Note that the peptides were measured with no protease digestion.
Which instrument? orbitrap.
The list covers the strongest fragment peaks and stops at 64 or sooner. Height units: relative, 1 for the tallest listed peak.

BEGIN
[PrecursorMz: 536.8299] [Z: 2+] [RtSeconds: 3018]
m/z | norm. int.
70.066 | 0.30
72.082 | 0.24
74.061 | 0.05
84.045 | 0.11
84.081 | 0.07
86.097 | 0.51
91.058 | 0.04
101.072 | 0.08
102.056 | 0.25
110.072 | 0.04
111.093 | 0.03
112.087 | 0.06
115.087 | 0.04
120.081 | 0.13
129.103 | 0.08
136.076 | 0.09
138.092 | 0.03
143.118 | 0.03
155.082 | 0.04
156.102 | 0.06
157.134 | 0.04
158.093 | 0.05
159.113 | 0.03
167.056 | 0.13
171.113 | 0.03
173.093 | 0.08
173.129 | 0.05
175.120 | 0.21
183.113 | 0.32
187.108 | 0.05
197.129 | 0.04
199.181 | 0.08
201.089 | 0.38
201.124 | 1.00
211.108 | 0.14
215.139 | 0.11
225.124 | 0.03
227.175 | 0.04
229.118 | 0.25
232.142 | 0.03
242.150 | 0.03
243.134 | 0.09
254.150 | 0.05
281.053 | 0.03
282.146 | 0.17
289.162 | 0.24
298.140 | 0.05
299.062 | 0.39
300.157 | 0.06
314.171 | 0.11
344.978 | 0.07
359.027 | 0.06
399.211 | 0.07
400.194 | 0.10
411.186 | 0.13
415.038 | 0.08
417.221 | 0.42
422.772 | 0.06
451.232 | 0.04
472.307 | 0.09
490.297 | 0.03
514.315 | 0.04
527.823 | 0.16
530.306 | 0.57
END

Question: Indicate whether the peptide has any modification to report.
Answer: No, there is none to report.

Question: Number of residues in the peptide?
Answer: 9 residues.

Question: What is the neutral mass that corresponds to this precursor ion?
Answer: 1071.645 Da, calculated as (m/z − 1.00728) × 2.

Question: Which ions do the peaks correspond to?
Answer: y1 +R = 175.12; y2 +N = 289.16; y3 +Q = 417.22; y4 +I = 530.31; b2 +TV = 201.12; y1-17 = 158.09; y3-18 = 399.21; y3-17 = 400.19; b2-18 = 183.11; a1 = 74.06; a2 = 173.13; prec-18(2+) = 527.82; internal LT-18 = 197.13; internal LT = 215.14; internal IQ = 242.15; imm(V) = 72.08; imm(Q-17) = 84.05; imm(K-17) = 84.08; imm(L/I) = 86.10; imm(Q) = 101.07; imm(R-17) = 112.09

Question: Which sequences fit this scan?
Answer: TVKLTIQNR
Reliability: 90%

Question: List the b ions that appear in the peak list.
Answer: b2.